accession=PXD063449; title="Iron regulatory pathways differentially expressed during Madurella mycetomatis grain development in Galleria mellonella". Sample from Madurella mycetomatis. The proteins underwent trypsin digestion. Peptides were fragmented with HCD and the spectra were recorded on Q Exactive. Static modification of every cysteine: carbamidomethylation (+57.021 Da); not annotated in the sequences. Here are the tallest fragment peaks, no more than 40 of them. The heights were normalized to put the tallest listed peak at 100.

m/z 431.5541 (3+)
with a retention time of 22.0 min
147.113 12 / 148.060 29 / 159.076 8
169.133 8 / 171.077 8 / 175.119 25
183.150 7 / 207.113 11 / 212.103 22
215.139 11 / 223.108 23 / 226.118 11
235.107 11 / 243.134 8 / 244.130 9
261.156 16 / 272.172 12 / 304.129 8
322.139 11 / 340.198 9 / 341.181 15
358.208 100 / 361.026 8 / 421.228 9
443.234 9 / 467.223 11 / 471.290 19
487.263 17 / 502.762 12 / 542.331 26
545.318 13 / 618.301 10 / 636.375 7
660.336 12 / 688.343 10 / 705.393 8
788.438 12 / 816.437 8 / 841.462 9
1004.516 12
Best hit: TDKDGRPVYIE
Confidence: tentative, 60%
Precursor neutral mass: 1291.640 Da
Interpreted peaks: y1 (148.060) | y2-H2O (243.134) | y7-NH3 (816.437)